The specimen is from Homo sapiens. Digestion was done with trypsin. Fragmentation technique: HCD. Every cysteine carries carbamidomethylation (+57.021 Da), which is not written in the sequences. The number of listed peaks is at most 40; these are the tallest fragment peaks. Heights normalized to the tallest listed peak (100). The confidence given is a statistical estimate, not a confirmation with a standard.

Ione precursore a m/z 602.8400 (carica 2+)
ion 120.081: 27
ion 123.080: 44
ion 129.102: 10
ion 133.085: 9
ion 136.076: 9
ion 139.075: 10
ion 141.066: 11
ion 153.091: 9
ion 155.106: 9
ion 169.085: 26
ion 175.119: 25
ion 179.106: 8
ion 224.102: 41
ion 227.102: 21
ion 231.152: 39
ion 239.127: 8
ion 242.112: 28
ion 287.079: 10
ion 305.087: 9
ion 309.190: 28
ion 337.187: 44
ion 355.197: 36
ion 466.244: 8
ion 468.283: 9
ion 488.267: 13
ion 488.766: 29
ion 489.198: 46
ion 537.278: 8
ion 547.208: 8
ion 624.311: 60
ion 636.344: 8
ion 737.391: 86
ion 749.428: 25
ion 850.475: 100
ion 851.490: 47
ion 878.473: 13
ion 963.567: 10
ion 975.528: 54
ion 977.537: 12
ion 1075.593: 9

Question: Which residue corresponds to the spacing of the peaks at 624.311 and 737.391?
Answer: Gap 113.080: leucine or isoleucine (L/I), residue mass 113.084.

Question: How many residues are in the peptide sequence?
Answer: Number of residues: 10.

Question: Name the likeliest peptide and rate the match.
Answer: (+43.01)-PTIILSAYQR [0.99]

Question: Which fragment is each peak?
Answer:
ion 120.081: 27 unknown
ion 123.080: 44 unknown
ion 129.102: 10 unknown
ion 133.085: 9 unknown
ion 136.076: 9 immonium Y
ion 139.075: 10 unknown
ion 141.066: 11 b_1
ion 153.091: 9 unknown
ion 155.106: 9 unknown
ion 169.085: 26 unknown
ion 175.119: 25 y_1
ion 179.106: 8 unknown
ion 224.102: 41 b_2-H2O
ion 227.102: 21 unknown
ion 231.152: 39 unknown
ion 239.127: 8 unknown
ion 242.112: 28 b_2
ion 287.079: 10 unknown
ion 305.087: 9 unknown
ion 309.190: 28 unknown
ion 337.187: 44 b_3-H2O
ion 355.197: 36 b_3
ion 466.244: 8 y_3
ion 468.283: 9 b_4
ion 488.267: 13 unknown
ion 488.766: 29 unknown
ion 489.198: 46 unknown
ion 537.278: 8 y_4
ion 547.208: 8 unknown
ion 624.311: 60 y_5
ion 636.344: 8 unknown
ion 737.391: 86 y_6
ion 749.428: 25 unknown
ion 850.475: 100 y_7
ion 851.490: 47 unknown
ion 878.473: 13 unknown
ion 963.567: 10 y_8
ion 975.528: 54 unknown
ion 977.537: 12 unknown
ion 1075.593: 9 unknown

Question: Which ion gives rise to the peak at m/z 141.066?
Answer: At m/z 141.066 the ion is b_1, which denotes the first residue (P), charge 1+.

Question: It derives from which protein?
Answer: Nuclear pore complex protein Nup88 (NUP88, Q99567), residues 702 to 711.

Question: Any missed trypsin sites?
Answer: Count: 0.

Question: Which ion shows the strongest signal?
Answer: Ion: y_7. m/z: 850.475. Corresponds to the last 7 residues (ILSAYQR), charge 1+.